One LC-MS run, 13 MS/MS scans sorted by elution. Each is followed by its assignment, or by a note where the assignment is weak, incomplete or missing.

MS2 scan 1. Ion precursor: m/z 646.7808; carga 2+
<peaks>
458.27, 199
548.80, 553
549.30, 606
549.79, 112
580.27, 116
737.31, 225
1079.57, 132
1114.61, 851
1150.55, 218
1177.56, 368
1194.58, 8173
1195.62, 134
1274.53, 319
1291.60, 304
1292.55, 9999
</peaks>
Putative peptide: S(+79.97)RSRTS(+79.97)PVSR
ID confidence: 25%
Also possible: SRS(+79.97)RTS(+79.97)PVSR, probability 15%; SRSRT(+79.97)S(+79.97)PVSR, probability 5%
Precursor neutral mass: 1291.547 Da
Peak annotations for the first candidate:
<peaks>
458.27, 199 (y4)
548.80, 553 (unassigned)
549.30, 606 (unassigned)
549.79, 112 (unassigned)
580.27, 116 (unassigned)
737.31, 225 (b6-H3PO4)
1079.57, 132 (unassigned)
1114.61, 851 (unassigned)
1150.55, 218 (unassigned)
1177.56, 368 (unassigned)
1194.58, 8173 (unassigned)
1195.62, 134 (unassigned)
1274.53, 319 (unassigned)
1291.60, 304 (unassigned)
1292.55, 9999 (parent)
</peaks>

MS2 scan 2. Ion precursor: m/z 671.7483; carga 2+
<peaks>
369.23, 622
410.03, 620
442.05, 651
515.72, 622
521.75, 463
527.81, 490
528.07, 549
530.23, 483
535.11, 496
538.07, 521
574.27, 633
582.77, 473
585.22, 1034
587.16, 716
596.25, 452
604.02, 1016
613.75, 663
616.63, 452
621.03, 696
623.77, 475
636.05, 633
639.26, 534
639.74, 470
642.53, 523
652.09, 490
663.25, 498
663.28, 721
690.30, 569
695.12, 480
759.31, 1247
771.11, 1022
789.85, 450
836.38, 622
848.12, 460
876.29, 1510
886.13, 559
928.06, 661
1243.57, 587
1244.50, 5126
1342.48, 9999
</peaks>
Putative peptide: SSSSHS(+79.97)PGS(+79.97)PPR
ID confidence: 85%
Also possible: n/a
Monoisotopic mass: 1341.4752 Da
Share of listed intensity explained: 35%
Source protein: Copper-transporting ATPase 2 (ATP7B, P35670)
Taxon: Homo sapiens
Precursor neutral mass: 1341.482 Da
Peak annotations:
<peaks>
369.23, 622 (y3)
410.03, 620 (unassigned)
442.05, 651 (unassigned)
515.72, 622 (unassigned)
521.75, 463 (unassigned)
527.81, 490 (unassigned)
528.07, 549 (unassigned)
530.23, 483 (unassigned)
535.11, 496 (unassigned)
538.07, 521 (unassigned)
574.27, 633 (unassigned)
582.77, 473 (unassigned)
585.22, 1034 (unassigned)
587.16, 716 (unassigned)
596.25, 452 (unassigned)
604.02, 1016 (unassigned)
613.75, 663 (unassigned)
616.63, 452 (unassigned)
621.03, 696 (unassigned)
623.77, 475 (unassigned)
636.05, 633 (unassigned)
639.26, 534 (unassigned)
639.74, 470 (unassigned)
642.53, 523 (unassigned)
652.09, 490 (unassigned)
663.25, 498 (unassigned)
663.28, 721 (unassigned)
690.30, 569 (y6)
695.12, 480 (unassigned)
759.31, 1247 (y7-H3PO4)
771.11, 1022 (unassigned)
789.85, 450 (unassigned)
836.38, 622 (unassigned)
848.12, 460 (unassigned)
876.29, 1510 (b9-H3PO4)
886.13, 559 (unassigned)
928.06, 661 (unassigned)
1243.57, 587 (unassigned)
1244.50, 5126 (unassigned)
1342.48, 9999 (parent)
</peaks>

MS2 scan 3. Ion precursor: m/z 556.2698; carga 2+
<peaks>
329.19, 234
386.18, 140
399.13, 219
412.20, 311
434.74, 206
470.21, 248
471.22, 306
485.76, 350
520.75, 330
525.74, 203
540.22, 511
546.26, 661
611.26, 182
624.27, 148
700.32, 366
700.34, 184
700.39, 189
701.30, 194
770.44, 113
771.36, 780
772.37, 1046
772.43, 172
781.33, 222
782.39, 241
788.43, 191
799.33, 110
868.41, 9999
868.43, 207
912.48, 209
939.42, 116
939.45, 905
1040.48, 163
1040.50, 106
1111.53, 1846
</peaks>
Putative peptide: ATAPAY(+79.97)KPGR
ID confidence: 99%
Also possible: n/a
Monoisotopic mass: 1110.5223 Da
Share of listed intensity explained: 71%
Source protein: Biorientation of chromosomes in cell division protein 1-like 1 (BOD1L1, Q8NFC6)
Taxon: Homo sapiens
Precursor neutral mass: 1110.525 Da
Peak annotations:
<peaks>
329.19, 234 (y3)
386.18, 140 (y6^2)
399.13, 219 (unassigned)
412.20, 311 (unassigned)
434.74, 206 (unassigned)
470.21, 248 (unassigned)
471.22, 306 (unassigned)
485.76, 350 (unassigned)
520.75, 330 (y9^2)
525.74, 203 (unassigned)
540.22, 511 (int. PAY(+79.97)K)
546.26, 661 (unassigned)
611.26, 182 (unassigned)
624.27, 148 (unassigned)
700.32, 366 (y5)
700.34, 184 (unassigned)
700.39, 189 (unassigned)
701.30, 194 (unassigned)
770.44, 113 (unassigned)
771.36, 780 (y6)
772.37, 1046 (unassigned)
772.43, 172 (unassigned)
781.33, 222 (unassigned)
782.39, 241 (unassigned)
788.43, 191 (unassigned)
799.33, 110 (unassigned)
868.41, 9999 (y7)
868.43, 207 (unassigned)
912.48, 209 (unassigned)
939.42, 116 (unassigned)
939.45, 905 (y8)
1040.48, 163 (unassigned)
1040.50, 106 (y9)
1111.53, 1846 (parent)
</peaks>

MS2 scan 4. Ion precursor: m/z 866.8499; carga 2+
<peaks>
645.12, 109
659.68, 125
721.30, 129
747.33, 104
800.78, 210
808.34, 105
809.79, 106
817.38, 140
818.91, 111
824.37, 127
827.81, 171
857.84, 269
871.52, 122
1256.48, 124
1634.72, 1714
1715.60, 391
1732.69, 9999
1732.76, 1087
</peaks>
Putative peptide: S(+79.97)ERTESLEAGDDESK
ID confidence: 25%
Also possible: SERTES(+79.97)LEAGDDESK, probability 25%; SERT(+79.97)ESLEAGDDESK, probability 10%
Precursor neutral mass: 1731.685 Da
Peak annotations for the first candidate:
<peaks>
645.12, 109 (unassigned)
659.68, 125 (unassigned)
721.30, 129 (y7)
747.33, 104 (unassigned)
800.78, 210 (unassigned)
808.34, 105 (unassigned)
809.79, 106 (unassigned)
817.38, 140 (unassigned)
818.91, 111 (unassigned)
824.37, 127 (unassigned)
827.81, 171 (unassigned)
857.84, 269 (parent-H2O^2)
871.52, 122 (unassigned)
1256.48, 124 (unassigned)
1634.72, 1714 (unassigned)
1715.60, 391 (unassigned)
1732.69, 9999 (parent)
1732.76, 1087 (unassigned)
</peaks>

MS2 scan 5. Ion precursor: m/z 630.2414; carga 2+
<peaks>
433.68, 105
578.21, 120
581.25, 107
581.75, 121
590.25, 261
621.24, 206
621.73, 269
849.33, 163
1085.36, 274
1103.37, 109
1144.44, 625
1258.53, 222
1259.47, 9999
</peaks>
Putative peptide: DYDRY(+79.97)YER
ID confidence: 45%
Also possible: DYDRYY(+79.97)ER, probability 40%
Source protein: RNA-binding protein 27 (RBM27, Q9P2N5)
Taxon: Homo sapiens
Precursor neutral mass: 1258.468 Da
Peak annotations for the first candidate:
<peaks>
433.68, 105 (y5^2)
578.21, 120 (unassigned)
581.25, 107 (parent-H3PO4^2)
581.75, 121 (unassigned)
590.25, 261 (unassigned)
621.24, 206 (parent-H2O^2)
621.73, 269 (parent-NH3^2)
849.33, 163 (y5-NH3)
1085.36, 274 (b7)
1103.37, 109 (unassigned)
1144.44, 625 (y7)
1258.53, 222 (unassigned)
1259.47, 9999 (parent)
</peaks>

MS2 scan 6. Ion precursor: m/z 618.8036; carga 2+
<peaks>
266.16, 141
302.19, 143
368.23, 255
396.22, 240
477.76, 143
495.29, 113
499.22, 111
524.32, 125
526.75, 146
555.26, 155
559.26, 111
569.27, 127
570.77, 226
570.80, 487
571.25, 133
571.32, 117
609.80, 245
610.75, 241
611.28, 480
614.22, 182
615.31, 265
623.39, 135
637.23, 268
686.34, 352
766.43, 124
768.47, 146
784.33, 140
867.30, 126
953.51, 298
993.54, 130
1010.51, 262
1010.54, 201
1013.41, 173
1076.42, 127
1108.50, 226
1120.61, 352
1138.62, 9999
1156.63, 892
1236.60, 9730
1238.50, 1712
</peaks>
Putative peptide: KGPGLAVQS(+79.97)GDK
ID confidence: 90%
Also possible: n/a
Monoisotopic mass: 1235.5911 Da
Share of listed intensity explained: 40%
Source protein: RNA-binding protein 14 (RBM14, Q96PK6)
Taxon: Homo sapiens
Precursor neutral mass: 1235.593 Da
Peak annotations:
<peaks>
266.16, 141 (unassigned)
302.19, 143 (unassigned)
368.23, 255 (unassigned)
396.22, 240 (unassigned)
477.76, 143 (unassigned)
495.29, 113 (unassigned)
499.22, 111 (unassigned)
524.32, 125 (b6)
526.75, 146 (unassigned)
555.26, 155 (unassigned)
559.26, 111 (unassigned)
569.27, 127 (unassigned)
570.77, 226 (unassigned)
570.80, 487 (unassigned)
571.25, 133 (unassigned)
571.32, 117 (unassigned)
609.80, 245 (parent-H2O^2)
610.75, 241 (unassigned)
611.28, 480 (unassigned)
614.22, 182 (y5)
615.31, 265 (y6-H3PO4)
623.39, 135 (b7)
637.23, 268 (unassigned)
686.34, 352 (y7-H3PO4)
766.43, 124 (unassigned)
768.47, 146 (unassigned)
784.33, 140 (y7)
867.30, 126 (unassigned)
953.51, 298 (y10-H3PO4)
993.54, 130 (unassigned)
1010.51, 262 (unassigned)
1010.54, 201 (unassigned)
1013.41, 173 (unassigned)
1076.42, 127 (unassigned)
1108.50, 226 (y11)
1120.61, 352 (unassigned)
1138.62, 9999 (unassigned)
1156.63, 892 (unassigned)
1236.60, 9730 (parent)
1238.50, 1712 (unassigned)
</peaks>

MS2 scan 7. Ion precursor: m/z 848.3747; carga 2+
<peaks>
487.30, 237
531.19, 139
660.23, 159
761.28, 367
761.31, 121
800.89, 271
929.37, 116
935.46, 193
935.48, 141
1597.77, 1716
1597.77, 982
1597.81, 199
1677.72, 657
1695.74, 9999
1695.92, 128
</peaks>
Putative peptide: TGY(+79.97)GVEELIS(+79.97)ALQR
ID confidence: 50%
Also possible: T(+79.97)GYGVEELIS(+79.97)ALQR, probability 10%
Precursor neutral mass: 1694.735 Da
Peak annotations for the first candidate:
<peaks>
487.30, 237 (y4)
531.19, 139 (unassigned)
660.23, 159 (unassigned)
761.28, 367 (unassigned)
761.31, 121 (unassigned)
800.89, 271 (unassigned)
929.37, 116 (b8)
935.46, 193 (unassigned)
935.48, 141 (unassigned)
1597.77, 1716 (unassigned)
1597.77, 982 (unassigned)
1597.81, 199 (unassigned)
1677.72, 657 (unassigned)
1695.74, 9999 (parent)
1695.92, 128 (unassigned)
</peaks>

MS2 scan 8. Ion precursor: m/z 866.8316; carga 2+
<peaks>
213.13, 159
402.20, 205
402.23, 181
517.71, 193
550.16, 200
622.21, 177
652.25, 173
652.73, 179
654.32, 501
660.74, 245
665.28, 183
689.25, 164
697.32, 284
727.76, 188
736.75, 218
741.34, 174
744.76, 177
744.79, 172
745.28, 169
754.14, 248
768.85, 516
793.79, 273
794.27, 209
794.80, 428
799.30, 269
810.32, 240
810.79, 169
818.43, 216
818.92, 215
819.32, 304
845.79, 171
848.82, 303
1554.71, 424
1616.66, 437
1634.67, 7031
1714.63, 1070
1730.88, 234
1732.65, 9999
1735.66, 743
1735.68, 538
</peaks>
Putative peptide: GSGDIS(+79.97)SDS(+79.97)IDHSPAK
ID confidence: 30%
Also possible: GSGDIS(+79.97)S(+79.97)DSIDHSPAK, probability 25%; GSGDISS(+79.97)DS(+79.97)IDHSPAK, probability 20%
Precursor neutral mass: 1731.649 Da
Peak annotations for the first candidate:
<peaks>
213.13, 159 (unassigned)
402.20, 205 (unassigned)
402.23, 181 (y4)
517.71, 193 (unassigned)
550.16, 200 (unassigned)
622.21, 177 (unassigned)
652.25, 173 (unassigned)
652.73, 179 (unassigned)
654.32, 501 (y6)
660.74, 245 (b13-H3PO4^2)
665.28, 183 (unassigned)
689.25, 164 (unassigned)
697.32, 284 (unassigned)
727.76, 188 (unassigned)
736.75, 218 (unassigned)
741.34, 174 (unassigned)
744.76, 177 (unassigned)
744.79, 172 (b15-H3PO4^2)
745.28, 169 (unassigned)
754.14, 248 (unassigned)
768.85, 516 (unassigned)
793.79, 273 (b15^2)
794.27, 209 (unassigned)
794.80, 428 (y14^2)
799.30, 269 (unassigned)
810.32, 240 (unassigned)
810.79, 169 (unassigned)
818.43, 216 (unassigned)
818.92, 215 (unassigned)
819.32, 304 (unassigned)
845.79, 171 (unassigned)
848.82, 303 (unassigned)
1554.71, 424 (unassigned)
1616.66, 437 (unassigned)
1634.67, 7031 (unassigned)
1714.63, 1070 (unassigned)
1730.88, 234 (unassigned)
1732.65, 9999 (parent)
1735.66, 743 (unassigned)
1735.68, 538 (unassigned)
</peaks>

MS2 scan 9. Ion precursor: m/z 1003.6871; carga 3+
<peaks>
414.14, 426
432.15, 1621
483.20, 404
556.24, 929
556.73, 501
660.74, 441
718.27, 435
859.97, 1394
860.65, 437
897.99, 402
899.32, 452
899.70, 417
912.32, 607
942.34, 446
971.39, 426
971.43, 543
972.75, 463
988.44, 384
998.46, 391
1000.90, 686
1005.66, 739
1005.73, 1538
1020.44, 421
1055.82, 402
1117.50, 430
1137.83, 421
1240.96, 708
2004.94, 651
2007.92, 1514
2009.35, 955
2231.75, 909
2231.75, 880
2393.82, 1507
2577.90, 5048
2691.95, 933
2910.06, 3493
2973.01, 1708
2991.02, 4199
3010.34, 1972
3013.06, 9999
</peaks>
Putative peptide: EGMNPSYDEYADS(+79.97)DEDQHDAY(+79.97)LER
ID confidence: 25%
Also possible: EGMNPSYDEY(+79.97)ADSDEDQHDAY(+79.97)LER, probability 15%; EGMNPSY(+79.97)DEYADSDEDQHDAY(+79.97)LER, probability 15%
Precursor neutral mass: 3008.039 Da
Peak annotations for the first candidate:
<peaks>
414.14, 426 (b4-H2O)
432.15, 1621 (b4)
483.20, 404 (y7-H2O^2)
556.24, 929 (y8^2)
556.73, 501 (unassigned)
660.74, 441 (unassigned)
718.27, 435 (unassigned)
859.97, 1394 (unassigned)
860.65, 437 (unassigned)
897.99, 402 (y21^3)
899.32, 452 (unassigned)
899.70, 417 (unassigned)
912.32, 607 (y14^2)
942.34, 446 (unassigned)
971.39, 426 (unassigned)
971.43, 543 (unassigned)
972.75, 463 (unassigned)
988.44, 384 (unassigned)
998.46, 391 (unassigned)
1000.90, 686 (unassigned)
1005.66, 739 (unassigned)
1005.73, 1538 (unassigned)
1020.44, 421 (unassigned)
1055.82, 402 (unassigned)
1117.50, 430 (unassigned)
1137.83, 421 (unassigned)
1240.96, 708 (unassigned)
2004.94, 651 (unassigned)
2007.92, 1514 (unassigned)
2009.35, 955 (unassigned)
2231.75, 909 (unassigned)
2231.75, 880 (unassigned)
2393.82, 1507 (y18)
2577.90, 5048 (y20)
2691.95, 933 (y21)
2910.06, 3493 (unassigned)
2973.01, 1708 (unassigned)
2991.02, 4199 (unassigned)
3010.34, 1972 (unassigned)
3013.06, 9999 (unassigned)
</peaks>

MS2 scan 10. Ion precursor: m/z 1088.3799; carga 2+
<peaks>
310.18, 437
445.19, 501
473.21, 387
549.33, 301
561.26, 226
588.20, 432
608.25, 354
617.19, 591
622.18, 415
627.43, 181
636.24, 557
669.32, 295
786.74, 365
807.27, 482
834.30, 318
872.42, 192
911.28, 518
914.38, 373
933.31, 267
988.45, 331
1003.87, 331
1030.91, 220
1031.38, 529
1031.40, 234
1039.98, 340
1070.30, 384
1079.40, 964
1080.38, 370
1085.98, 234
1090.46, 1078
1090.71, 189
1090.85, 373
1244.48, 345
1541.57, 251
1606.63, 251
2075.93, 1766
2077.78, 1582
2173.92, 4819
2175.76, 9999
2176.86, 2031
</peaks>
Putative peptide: GDNWYSEDEDT(+79.97)DTEEYK
ID confidence: 45%
Also possible: GDNWYS(+79.97)EDEDTDTEEYK, probability 35%; GDNWYSEDEDTDT(+79.97)EEYK, probability 10%
Source protein: Chaperone Ric-8B (RIC8B, Q9NVN3)
Taxon: Homo sapiens
Precursor neutral mass: 2174.745 Da
Peak annotations for the first candidate:
<peaks>
310.18, 437 (y2)
445.19, 501 (unassigned)
473.21, 387 (unassigned)
549.33, 301 (unassigned)
561.26, 226 (unassigned)
588.20, 432 (unassigned)
608.25, 354 (a5)
617.19, 591 (unassigned)
622.18, 415 (unassigned)
627.43, 181 (unassigned)
636.24, 557 (b5)
669.32, 295 (y5)
786.74, 365 (unassigned)
807.27, 482 (unassigned)
834.30, 318 (b7-H2O)
872.42, 192 (unassigned)
911.28, 518 (unassigned)
914.38, 373 (unassigned)
933.31, 267 (unassigned)
988.45, 331 (unassigned)
1003.87, 331 (unassigned)
1030.91, 220 (unassigned)
1031.38, 529 (unassigned)
1031.40, 234 (unassigned)
1039.98, 340 (unassigned)
1070.30, 384 (unassigned)
1079.40, 964 (parent-H2O^2)
1080.38, 370 (y8)
1085.98, 234 (unassigned)
1090.46, 1078 (unassigned)
1090.71, 189 (unassigned)
1090.85, 373 (unassigned)
1244.48, 345 (unassigned)
1541.57, 251 (unassigned)
1606.63, 251 (unassigned)
2075.93, 1766 (unassigned)
2077.78, 1582 (unassigned)
2173.92, 4819 (unassigned)
2175.76, 9999 (parent)
2176.86, 2031 (unassigned)
</peaks>

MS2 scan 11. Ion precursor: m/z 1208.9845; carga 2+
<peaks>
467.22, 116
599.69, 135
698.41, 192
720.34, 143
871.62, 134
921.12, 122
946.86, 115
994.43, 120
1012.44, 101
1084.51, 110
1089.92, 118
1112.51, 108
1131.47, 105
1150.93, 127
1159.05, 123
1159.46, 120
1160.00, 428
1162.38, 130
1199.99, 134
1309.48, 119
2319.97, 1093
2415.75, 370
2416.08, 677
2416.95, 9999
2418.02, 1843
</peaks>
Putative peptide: KDIEVLS(+79.97)EDT(+79.97)DYEEDEVTK
ID confidence: 55%
Also possible: n/a
Precursor neutral mass: 2415.954 Da
Peak annotations:
<peaks>
467.22, 116 (unassigned)
599.69, 135 (unassigned)
698.41, 192 (b6)
720.34, 143 (y6)
871.62, 134 (unassigned)
921.12, 122 (unassigned)
946.86, 115 (unassigned)
994.43, 120 (b8)
1012.44, 101 (y8)
1084.51, 110 (unassigned)
1089.92, 118 (unassigned)
1112.51, 108 (unassigned)
1131.47, 105 (unassigned)
1150.93, 127 (unassigned)
1159.05, 123 (unassigned)
1159.46, 120 (unassigned)
1160.00, 428 (parent-H3PO4^2)
1162.38, 130 (unassigned)
1199.99, 134 (parent-H2O^2)
1309.48, 119 (unassigned)
2319.97, 1093 (unassigned)
2415.75, 370 (unassigned)
2416.08, 677 (unassigned)
2416.95, 9999 (parent)
2418.02, 1843 (unassigned)
</peaks>

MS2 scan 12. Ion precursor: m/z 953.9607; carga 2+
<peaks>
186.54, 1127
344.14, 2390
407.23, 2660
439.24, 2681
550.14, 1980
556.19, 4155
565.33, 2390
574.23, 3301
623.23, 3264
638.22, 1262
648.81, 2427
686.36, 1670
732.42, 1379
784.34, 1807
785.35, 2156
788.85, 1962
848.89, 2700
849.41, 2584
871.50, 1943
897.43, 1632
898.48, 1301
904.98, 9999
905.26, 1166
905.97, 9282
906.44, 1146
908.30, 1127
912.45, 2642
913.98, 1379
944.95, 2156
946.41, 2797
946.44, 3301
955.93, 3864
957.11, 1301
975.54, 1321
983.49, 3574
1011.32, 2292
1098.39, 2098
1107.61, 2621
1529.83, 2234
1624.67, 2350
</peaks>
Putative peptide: IPGGNIY(+79.97)ISPLKS(+79.97)PYK
ID confidence: 50%
Also possible: IPGGNIYIS(+79.97)PLKS(+79.97)PYK, probability 20%; IPGGNIY(+79.97)ISPLKSPY(+79.97)K, probability 15%
Source protein: Retinoblastoma-associated protein (RB1, P06400)
Taxon: Homo sapiens
Precursor neutral mass: 1905.907 Da
Peak annotations for the first candidate:
<peaks>
186.54, 1127 (unassigned)
344.14, 2390 (unassigned)
407.23, 2660 (y3)
439.24, 2681 (b5)
550.14, 1980 (unassigned)
556.19, 4155 (unassigned)
565.33, 2390 (unassigned)
574.23, 3301 (y4)
623.23, 3264 (unassigned)
638.22, 1262 (unassigned)
648.81, 2427 (unassigned)
686.36, 1670 (unassigned)
732.42, 1379 (unassigned)
784.34, 1807 (unassigned)
785.35, 2156 (unassigned)
788.85, 1962 (unassigned)
848.89, 2700 (y14^2)
849.41, 2584 (unassigned)
871.50, 1943 (unassigned)
897.43, 1632 (y15^2)
898.48, 1301 (unassigned)
904.98, 9999 (parent-H3PO4^2)
905.26, 1166 (unassigned)
905.97, 9282 (unassigned)
906.44, 1146 (unassigned)
908.30, 1127 (unassigned)
912.45, 2642 (y7)
913.98, 1379 (unassigned)
944.95, 2156 (parent-H2O^2)
946.41, 2797 (unassigned)
946.44, 3301 (unassigned)
955.93, 3864 (unassigned)
957.11, 1301 (unassigned)
975.54, 1321 (unassigned)
983.49, 3574 (unassigned)
1011.32, 2292 (unassigned)
1098.39, 2098 (unassigned)
1107.61, 2621 (unassigned)
1529.83, 2234 (unassigned)
1624.67, 2350 (unassigned)
</peaks>

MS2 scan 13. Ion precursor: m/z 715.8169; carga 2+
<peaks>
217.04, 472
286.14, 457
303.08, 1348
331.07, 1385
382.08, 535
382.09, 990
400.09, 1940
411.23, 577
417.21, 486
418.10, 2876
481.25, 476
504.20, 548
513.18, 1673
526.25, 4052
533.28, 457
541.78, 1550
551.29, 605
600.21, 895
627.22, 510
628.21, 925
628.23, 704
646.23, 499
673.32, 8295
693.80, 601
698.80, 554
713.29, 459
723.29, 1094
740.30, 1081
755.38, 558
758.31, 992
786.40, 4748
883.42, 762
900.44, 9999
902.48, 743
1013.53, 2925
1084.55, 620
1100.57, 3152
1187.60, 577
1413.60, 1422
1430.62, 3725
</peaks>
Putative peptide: Y(+79.97)SSLNLFDTYK
ID confidence: 99%
Also possible: n/a
Monoisotopic mass: 1429.6167 Da
Share of listed intensity explained: 80%
Source protein: Protein PRRC2A (PRRC2A, P48634)
Taxon: Homo sapiens
Precursor neutral mass: 1429.619 Da
Peak annotations:
<peaks>
217.04, 472 (unassigned)
286.14, 457 (unassigned)
303.08, 1348 (a2)
331.07, 1385 (b2)
382.08, 535 (unassigned)
382.09, 990 (unassigned)
400.09, 1940 (b3-H2O)
411.23, 577 (y3)
417.21, 486 (unassigned)
418.10, 2876 (b3)
481.25, 476 (unassigned)
504.20, 548 (unassigned)
513.18, 1673 (b4-H2O)
526.25, 4052 (y4)
533.28, 457 (unassigned)
541.78, 1550 (y9-H2O^2)
551.29, 605 (unassigned)
600.21, 895 (unassigned)
627.22, 510 (b5-H2O)
628.21, 925 (b5-NH3)
628.23, 704 (unassigned)
646.23, 499 (unassigned)
673.32, 8295 (y5)
693.80, 601 (unassigned)
698.80, 554 (unassigned)
713.29, 459 (unassigned)
723.29, 1094 (unassigned)
740.30, 1081 (b6-H2O)
755.38, 558 (unassigned)
758.31, 992 (b6)
786.40, 4748 (y6)
883.42, 762 (y7-NH3)
900.44, 9999 (y7)
902.48, 743 (unassigned)
1013.53, 2925 (y8)
1084.55, 620 (unassigned)
1100.57, 3152 (y9)
1187.60, 577 (y10)
1413.60, 1422 (unassigned)
1430.62, 3725 (parent)
</peaks>

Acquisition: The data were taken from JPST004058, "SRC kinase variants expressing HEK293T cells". Organism: Homo sapiens. The digestion used trypsin.